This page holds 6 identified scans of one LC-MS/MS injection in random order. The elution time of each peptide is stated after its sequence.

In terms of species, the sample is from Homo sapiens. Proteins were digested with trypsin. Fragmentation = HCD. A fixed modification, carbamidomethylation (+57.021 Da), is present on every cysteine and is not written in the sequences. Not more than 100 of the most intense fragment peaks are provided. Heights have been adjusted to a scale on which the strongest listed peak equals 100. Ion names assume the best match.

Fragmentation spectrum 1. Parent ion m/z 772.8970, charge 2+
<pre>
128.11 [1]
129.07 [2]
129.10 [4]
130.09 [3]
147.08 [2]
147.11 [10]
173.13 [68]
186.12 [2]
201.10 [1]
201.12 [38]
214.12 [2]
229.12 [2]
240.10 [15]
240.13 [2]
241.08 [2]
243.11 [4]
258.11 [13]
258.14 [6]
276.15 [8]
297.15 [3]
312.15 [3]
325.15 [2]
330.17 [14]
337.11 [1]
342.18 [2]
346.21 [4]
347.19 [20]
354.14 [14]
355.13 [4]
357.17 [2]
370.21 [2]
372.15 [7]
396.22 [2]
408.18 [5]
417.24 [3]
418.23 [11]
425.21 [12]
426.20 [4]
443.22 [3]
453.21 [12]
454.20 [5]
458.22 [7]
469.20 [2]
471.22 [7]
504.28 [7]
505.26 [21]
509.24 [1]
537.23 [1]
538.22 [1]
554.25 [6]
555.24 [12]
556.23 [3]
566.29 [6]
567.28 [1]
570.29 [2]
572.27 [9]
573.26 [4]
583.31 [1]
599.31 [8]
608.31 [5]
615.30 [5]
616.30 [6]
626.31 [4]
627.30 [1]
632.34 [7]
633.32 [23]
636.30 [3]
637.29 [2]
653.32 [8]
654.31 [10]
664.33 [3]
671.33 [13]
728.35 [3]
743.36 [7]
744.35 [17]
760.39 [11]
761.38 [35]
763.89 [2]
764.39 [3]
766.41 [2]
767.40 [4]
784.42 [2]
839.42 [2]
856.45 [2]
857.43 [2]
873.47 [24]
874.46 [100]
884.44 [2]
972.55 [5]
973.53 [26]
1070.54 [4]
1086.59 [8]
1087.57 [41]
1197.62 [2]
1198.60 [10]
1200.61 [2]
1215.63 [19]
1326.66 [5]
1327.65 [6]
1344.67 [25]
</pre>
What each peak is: 147.11 y1, 276.15 y2, 347.19 y3, 418.23 y4, 505.26 y5, 633.32 y6, 761.38 y7, 874.46 y8, 973.53 y9, 1087.57 y10, 1215.63 y11, 608.31 y11++, 1344.67 y12, 201.12 b2, 330.17 b3, 458.22 b4, 572.27 b5, 671.33 b6, 784.42 b7, 1198.60 b11, 129.10 y1-H2O, 130.09 y1-NH3, 258.14 y2-H2O, 615.30 y6-H2O, 616.30 y6-NH3, 743.36 y7-H2O, 744.35 y7-NH3, 856.45 y8-H2O, 857.43 y8-NH3, 1070.54 y10-NH3, 1197.62 y11-H2O, 599.31 y11-H2O++, 1326.66 y12-H2O, 1327.65 y12-NH3, 664.33 y12-NH3++, 312.15 b3-H2O, 554.25 b5-H2O, 555.24 b5-NH3, 653.32 b6-H2O, 654.31 b6-NH3, 766.41 b7-H2O, 767.40 b7-NH3, 173.13 a2, 763.89 precursor-H2O++, 764.39 precursor-NH3++, 186.12 internal NV-CO, 214.12 internal NV, 229.12 internal VE, 240.10 internal EQ-H2O, 243.11 internal QN, 258.11 internal EQ, 342.18 internal QNV, 354.14 internal EQN-H2O, 357.17 internal VEQ, 370.21 internal LQQ, 372.15 internal EQN, 471.22 internal VEQN
Proposed peptide: TVEQNVLQQSAAQ[+0.9840]K - 0.98
Retention time: 34.8 min

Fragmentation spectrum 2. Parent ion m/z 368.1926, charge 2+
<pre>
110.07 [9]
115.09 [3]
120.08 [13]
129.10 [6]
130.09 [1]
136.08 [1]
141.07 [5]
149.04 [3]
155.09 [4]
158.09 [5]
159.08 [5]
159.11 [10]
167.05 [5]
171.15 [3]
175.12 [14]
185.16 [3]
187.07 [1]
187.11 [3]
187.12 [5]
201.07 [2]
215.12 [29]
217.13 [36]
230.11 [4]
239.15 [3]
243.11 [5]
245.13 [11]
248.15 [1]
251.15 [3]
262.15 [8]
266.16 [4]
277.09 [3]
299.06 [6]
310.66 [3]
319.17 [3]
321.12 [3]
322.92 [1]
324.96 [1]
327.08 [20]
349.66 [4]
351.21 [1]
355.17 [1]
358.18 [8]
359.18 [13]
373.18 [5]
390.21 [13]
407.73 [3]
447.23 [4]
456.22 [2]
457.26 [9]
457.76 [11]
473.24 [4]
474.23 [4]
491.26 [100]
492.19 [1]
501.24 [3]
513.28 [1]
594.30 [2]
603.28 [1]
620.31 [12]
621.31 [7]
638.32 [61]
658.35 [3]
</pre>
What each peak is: 175.12 y1, 262.15 y2, 390.21 y3, 491.26 y4, 638.32 y5, 245.13 b2, 474.23 b4, 158.09 y1-NH3, 373.18 y3-NH3, 473.24 y4-H2O, 620.31 y5-H2O, 310.66 y5-H2O++, 217.13 a2, 359.18 precursor-H2O++, 230.11 internal TQ, 120.08 Imm-F
Proposed peptide: PFTQSR - 0.99
Retention time: 25.9 min

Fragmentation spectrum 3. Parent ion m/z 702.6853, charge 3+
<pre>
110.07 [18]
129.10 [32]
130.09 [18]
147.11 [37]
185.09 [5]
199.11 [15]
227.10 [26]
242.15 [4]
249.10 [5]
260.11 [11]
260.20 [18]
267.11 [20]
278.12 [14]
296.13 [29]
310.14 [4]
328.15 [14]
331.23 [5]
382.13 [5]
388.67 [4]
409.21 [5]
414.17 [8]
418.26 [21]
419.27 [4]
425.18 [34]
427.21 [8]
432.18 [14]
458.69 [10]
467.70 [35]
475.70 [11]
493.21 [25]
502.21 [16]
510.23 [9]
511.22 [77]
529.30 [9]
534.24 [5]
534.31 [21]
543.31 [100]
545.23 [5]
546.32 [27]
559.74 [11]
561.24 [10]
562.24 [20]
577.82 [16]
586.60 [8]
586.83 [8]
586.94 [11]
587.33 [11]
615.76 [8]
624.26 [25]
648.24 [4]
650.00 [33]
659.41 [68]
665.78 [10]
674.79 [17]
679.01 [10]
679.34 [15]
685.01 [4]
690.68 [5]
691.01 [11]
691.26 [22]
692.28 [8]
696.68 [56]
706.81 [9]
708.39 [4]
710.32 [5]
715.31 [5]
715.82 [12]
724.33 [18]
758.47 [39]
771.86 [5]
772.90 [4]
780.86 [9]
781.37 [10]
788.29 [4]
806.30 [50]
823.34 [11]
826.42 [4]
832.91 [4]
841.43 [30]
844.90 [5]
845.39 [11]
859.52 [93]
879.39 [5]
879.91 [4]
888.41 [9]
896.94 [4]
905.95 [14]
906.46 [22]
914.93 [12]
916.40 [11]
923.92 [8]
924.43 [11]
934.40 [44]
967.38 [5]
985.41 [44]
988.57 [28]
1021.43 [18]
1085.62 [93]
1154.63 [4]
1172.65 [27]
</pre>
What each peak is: 147.11 y1, 260.20 y2, 331.23 y3, 418.26 y4, 546.32 y5, 659.41 y6, 758.47 y7, 859.52 y8, 988.57 y9, 1085.62 y10, 543.31 y10++, 1172.65 y11, 586.83 y11++, 708.39 y13++, 772.90 y14++, 841.43 y15++, 905.95 y16++, 650.00 y17+++, 679.01 y18+++, 296.13 b3, 425.18 b4, 562.24 b5, 806.30 b7, 934.40 b8, 467.70 b8++, 1021.43 b9, 511.22 b9++, 559.74 b10++, 624.26 b11++, 674.79 b12++, 724.33 b13++, 780.86 b14++, 844.90 b15++, 888.41 b16++, 923.92 b17++, 129.10 y1-H2O, 130.09 y1-NH3, 529.30 y5-NH3, 534.31 y10-H2O++, 1154.63 y11-H2O, 577.82 y11-H2O++, 896.94 y16-H2O++, 278.12 b3-H2O, 788.29 b7-H2O, 458.69 b8-H2O++, 502.21 b9-H2O++, 665.78 b12-H2O++, 715.31 b13-H2O++, 715.82 b13-NH3++, 771.86 b14-H2O++, 879.39 b16-H2O++, 914.93 b17-H2O++, 534.24 a5, 696.68 precursor-H2O+++, 185.09 internal SP, 199.11 internal PE-CO, 227.10 internal PE, 242.15 internal LQ, 249.10 internal HE-H2O, 267.11 internal HE, 310.14 internal PET-H2O, 328.15 internal PET, 382.13 internal HED, 427.21 internal PETV, 510.23 internal HEDK, 110.07 Imm-H, 587.33 y11++ 13C, 679.34 y18+++ 13C, 781.37 b14++ 13C, 906.46 y16++ 13C, 924.43 b17++ 13C
Proposed peptide: ASHEHEDKSPETVLQSAIK - 0.99
Retention time: 37.6 min

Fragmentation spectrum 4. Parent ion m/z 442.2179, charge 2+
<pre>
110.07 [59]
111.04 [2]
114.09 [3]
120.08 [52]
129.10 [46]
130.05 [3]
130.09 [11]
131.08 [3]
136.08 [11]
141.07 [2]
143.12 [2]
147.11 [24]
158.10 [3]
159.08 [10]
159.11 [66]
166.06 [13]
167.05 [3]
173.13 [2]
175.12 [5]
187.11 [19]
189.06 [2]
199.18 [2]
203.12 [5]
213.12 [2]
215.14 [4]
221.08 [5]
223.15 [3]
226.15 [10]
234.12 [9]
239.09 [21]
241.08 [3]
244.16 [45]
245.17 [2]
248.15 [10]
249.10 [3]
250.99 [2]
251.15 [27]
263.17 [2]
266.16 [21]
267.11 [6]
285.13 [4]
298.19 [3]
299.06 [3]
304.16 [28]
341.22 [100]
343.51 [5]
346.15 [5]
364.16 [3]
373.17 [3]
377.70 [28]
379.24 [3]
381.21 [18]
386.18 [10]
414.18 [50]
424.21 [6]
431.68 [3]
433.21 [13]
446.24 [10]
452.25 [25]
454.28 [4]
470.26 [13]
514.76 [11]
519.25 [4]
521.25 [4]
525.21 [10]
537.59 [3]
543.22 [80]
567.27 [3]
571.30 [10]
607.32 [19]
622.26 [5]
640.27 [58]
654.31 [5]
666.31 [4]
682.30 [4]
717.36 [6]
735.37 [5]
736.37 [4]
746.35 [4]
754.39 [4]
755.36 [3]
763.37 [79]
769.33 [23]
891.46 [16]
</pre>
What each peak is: 147.11 y1, 244.16 y2, 341.22 y3, 470.26 y4, 607.32 y5, 304.16 y5++, 754.39 y6, 377.70 y6++, 130.05 b1, 414.18 b3, 543.22 b4, 640.27 b5, 129.10 y1-H2O, 130.09 y1-NH3, 226.15 y2-H2O, 452.25 y4-H2O, 736.37 y6-H2O, 525.21 b4-H2O, 622.26 b5-H2O, 386.18 a3, 433.21 precursor-H2O++, 249.10 internal HE-H2O, 267.11 internal HE, 285.13 internal FH, 346.15 internal HEP-H2O, 364.16 internal HEP, 110.07 Imm-H, 120.08 Imm-F
Proposed peptide: [+42.0106]-SFHEPPK - 0.99
Retention time: 27.5 min

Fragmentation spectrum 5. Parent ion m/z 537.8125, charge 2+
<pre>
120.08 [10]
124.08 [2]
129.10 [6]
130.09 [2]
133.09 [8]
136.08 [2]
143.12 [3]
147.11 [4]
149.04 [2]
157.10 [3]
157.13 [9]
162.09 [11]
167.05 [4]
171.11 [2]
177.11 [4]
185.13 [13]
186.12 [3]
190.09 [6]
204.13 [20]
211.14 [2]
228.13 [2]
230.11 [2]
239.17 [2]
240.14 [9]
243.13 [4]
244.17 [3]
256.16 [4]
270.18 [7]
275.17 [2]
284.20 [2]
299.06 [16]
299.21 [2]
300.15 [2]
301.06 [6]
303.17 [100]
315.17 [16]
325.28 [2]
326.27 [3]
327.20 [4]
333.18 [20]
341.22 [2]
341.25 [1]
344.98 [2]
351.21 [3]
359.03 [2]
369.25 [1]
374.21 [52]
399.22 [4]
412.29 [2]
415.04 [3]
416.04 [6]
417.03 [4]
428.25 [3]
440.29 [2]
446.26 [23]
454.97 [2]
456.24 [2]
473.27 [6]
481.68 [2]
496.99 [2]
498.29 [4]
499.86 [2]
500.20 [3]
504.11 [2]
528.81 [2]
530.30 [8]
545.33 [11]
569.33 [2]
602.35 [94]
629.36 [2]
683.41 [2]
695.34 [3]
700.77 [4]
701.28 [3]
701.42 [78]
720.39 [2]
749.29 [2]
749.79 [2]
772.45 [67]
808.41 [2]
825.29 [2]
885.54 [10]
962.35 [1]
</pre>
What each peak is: 147.11 y1, 204.13 y2, 333.18 y3, 446.26 y4, 545.33 y5, 602.35 y6, 701.42 y7, 351.21 y7++, 772.45 y8, 885.54 y9, 190.09 b1, 303.17 b2, 374.21 b3, 473.27 b4, 530.30 b5, 629.36 b6, 129.10 y1-H2O, 130.09 y1-NH3, 186.12 y2-H2O, 315.17 y3-H2O, 428.25 y4-H2O, 683.41 y7-H2O, 162.09 a1, 275.17 a2, 528.81 precursor-H2O++, 143.12 internal AV-CO, 157.10 internal VG, 157.13 internal LA-CO, 171.11 internal AV, 185.13 internal LA, 228.13 internal AVG, 243.13 internal LE, 256.16 internal VGV, 270.18 internal GVL, 284.20 internal LAV, 300.15 internal LEG, 327.20 internal AVGV, 341.22 internal LAVG, 369.25 internal VGVL, 399.22 internal GVLE, 120.08 Imm-F
Proposed peptide: [+42.0106]-FLAVGVLEGK - 0.99
Retention time: 59.8 min

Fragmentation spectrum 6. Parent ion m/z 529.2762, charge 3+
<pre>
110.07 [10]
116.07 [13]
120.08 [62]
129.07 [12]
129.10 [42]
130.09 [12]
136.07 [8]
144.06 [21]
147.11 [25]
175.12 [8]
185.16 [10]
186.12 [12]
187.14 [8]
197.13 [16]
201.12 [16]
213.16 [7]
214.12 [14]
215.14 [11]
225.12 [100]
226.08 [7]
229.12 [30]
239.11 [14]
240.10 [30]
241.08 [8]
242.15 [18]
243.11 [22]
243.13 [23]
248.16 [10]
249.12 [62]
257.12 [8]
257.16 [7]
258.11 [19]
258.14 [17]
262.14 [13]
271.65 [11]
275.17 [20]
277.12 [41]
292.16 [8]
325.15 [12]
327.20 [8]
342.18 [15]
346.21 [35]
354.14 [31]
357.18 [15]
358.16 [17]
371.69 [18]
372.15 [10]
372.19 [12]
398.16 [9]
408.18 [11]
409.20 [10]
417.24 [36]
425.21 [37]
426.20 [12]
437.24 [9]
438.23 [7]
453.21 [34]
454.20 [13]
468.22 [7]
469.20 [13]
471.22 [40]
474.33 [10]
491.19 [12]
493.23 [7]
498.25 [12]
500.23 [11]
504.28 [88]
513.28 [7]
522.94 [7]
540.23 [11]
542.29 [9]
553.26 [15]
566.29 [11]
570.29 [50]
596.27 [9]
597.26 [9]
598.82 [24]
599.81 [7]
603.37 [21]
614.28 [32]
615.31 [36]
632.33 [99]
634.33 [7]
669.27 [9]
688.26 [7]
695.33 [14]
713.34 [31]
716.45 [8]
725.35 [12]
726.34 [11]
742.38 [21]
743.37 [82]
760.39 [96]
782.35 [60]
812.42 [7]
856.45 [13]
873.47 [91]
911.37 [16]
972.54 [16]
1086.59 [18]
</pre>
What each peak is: 147.11 y1, 275.17 y2, 346.21 y3, 417.24 y4, 504.28 y5, 632.33 y6, 760.39 y7, 873.47 y8, 437.24 y8++, 972.54 y9, 1086.59 y10, 144.06 b1, 243.13 b2, 500.23 b4, 614.28 b5, 713.34 b6, 129.10 y1-H2O, 130.09 y1-NH3, 257.16 y2-H2O, 258.14 y2-NH3, 615.31 y6-NH3, 742.38 y7-H2O, 743.37 y7-NH3, 371.69 y7-H2O++, 372.19 y7-NH3++, 856.45 y8-NH3, 598.82 y11-H2O++, 225.12 b2-H2O, 596.27 b5-H2O, 695.33 b6-H2O, 116.07 a1, 215.14 a2, 185.16 internal VL-CO, 186.12 internal NV-CO, 201.12 internal VE-CO, 213.16 internal VL, 214.12 internal NV, 229.12 internal VE, 240.10 internal EQ-H2O, 242.15 internal LQ, 243.11 internal QN, 257.12 internal QQ, 258.11 internal EQ, 327.20 internal NVL, 342.18 internal QNV, 357.18 internal VEQ, 471.22 internal VEQN
Proposed peptide: [+42.0106]-TVEQNVLQQSAAQK - 0.99
Retention time: 39.3 min